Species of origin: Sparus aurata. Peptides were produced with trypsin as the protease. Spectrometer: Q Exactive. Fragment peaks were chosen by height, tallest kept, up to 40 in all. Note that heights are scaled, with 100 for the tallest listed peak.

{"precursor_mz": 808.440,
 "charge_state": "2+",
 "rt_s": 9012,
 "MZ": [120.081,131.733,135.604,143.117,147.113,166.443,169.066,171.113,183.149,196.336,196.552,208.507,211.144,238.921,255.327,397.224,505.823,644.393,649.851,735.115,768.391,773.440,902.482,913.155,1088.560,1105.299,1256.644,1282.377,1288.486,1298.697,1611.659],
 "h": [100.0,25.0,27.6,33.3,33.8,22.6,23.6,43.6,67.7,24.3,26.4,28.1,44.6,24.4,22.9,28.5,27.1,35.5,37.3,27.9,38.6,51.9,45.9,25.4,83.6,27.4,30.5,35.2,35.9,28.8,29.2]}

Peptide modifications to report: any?
No, none to report.

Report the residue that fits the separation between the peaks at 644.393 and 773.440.
Gap 129.047: glutamate (E), residue mass 129.043.

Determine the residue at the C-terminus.
Lysine, K.

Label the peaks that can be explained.
147.113 = y1, 644.393 = y6, 773.440 = y7, 902.482 = y8, 1088.560 = y9, 1298.697 = y11, 649.851 = y11++, 171.113 = b2, 397.224 = b4-H2O, 143.117 = a2, 183.149 = int PL-CO, 211.144 = int PL, 768.391 = int PLWEEL, 120.081 = imm(F)

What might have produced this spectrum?
#1 AVFPLWEELAEALK, probability 0.99